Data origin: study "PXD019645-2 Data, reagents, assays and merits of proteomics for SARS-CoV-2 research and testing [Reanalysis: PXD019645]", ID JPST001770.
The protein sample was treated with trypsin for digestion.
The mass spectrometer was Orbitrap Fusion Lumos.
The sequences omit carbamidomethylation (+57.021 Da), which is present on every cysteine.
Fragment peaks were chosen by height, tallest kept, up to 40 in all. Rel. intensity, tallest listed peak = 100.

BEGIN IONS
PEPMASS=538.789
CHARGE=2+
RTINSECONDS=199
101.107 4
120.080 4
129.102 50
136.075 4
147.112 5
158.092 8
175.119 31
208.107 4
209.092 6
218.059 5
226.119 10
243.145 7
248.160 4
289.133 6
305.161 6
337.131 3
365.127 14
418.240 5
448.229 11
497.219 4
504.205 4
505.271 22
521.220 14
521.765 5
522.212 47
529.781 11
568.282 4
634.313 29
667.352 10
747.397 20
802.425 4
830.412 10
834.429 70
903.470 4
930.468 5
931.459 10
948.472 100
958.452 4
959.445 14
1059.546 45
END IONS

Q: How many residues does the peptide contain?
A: It has 10 residues.

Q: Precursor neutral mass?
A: The value is 1075.563 Da, the product of (m/z − 1.00728) and 2.

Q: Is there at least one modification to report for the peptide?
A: No modifications to list.

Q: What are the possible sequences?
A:
1. KNSLESSGVR | confident

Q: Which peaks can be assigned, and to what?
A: y1 (175.119), y4 (418.240), y5 (505.271), y6 (634.313), y7 (747.397), y8 (834.429), y9 (948.472), b2 (243.145), y1-17 (158.092), y9-18 (930.468), b2-17 (226.119), a1 (101.107), precursor-18(2+) (529.781)

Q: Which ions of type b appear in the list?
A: b2.

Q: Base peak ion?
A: m/z 948.472 is labelled y9, which refers to the last 9 residues (NSLESSGVR), charge 1+.